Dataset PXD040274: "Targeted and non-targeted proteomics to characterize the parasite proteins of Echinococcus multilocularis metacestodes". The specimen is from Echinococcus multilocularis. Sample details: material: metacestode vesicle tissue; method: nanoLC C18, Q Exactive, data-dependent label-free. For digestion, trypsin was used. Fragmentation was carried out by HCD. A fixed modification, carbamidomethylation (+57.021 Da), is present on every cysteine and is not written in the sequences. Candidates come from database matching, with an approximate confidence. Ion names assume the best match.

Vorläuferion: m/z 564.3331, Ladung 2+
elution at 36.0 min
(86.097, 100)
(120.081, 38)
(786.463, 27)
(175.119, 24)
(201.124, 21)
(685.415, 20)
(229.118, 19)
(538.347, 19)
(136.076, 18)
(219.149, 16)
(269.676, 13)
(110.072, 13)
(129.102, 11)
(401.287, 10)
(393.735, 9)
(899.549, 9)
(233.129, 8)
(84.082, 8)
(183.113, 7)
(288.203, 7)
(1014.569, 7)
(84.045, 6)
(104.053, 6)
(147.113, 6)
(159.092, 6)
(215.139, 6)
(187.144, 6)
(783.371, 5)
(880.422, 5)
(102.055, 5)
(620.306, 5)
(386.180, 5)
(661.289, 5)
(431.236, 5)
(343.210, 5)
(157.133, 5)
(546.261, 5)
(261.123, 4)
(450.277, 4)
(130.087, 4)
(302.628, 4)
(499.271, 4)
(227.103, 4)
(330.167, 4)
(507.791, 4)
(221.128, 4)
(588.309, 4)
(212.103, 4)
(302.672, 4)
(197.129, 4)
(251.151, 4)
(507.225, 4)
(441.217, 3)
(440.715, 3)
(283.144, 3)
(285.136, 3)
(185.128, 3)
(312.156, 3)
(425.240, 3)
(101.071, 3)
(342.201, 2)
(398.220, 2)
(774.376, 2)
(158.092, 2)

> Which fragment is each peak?
y1 +R: 175.119
y2 +I: 288.203
y3 +L: 401.287
y4 +H: 538.347
y4++: 269.676
y5 +F: 685.415
y5++: 343.210
y6 +T: 786.463
y6++: 393.735
y7 +I: 899.549
y7++: 450.277
y8 +D: 1014.569
y8++: 507.791
b2 +LD: 229.118
b3 +I: 342.201
y1-NH3: 158.092
b4-H2O: 425.240
a2: 201.124
internal-IT-CO: 187.144
internal-IT-H2O: 197.129
internal-IT: 215.139
internal-HL: 251.151
internal-FH: 285.136
internal-DIT-H2O: 312.156
internal-DIT: 330.167
internal-TFH: 386.180
internal-FHL: 398.220
imm L/I: 86.097
imm H: 110.072
imm F: 120.081

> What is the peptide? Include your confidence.
LDITFHLIR
Assignment confidence: 0.99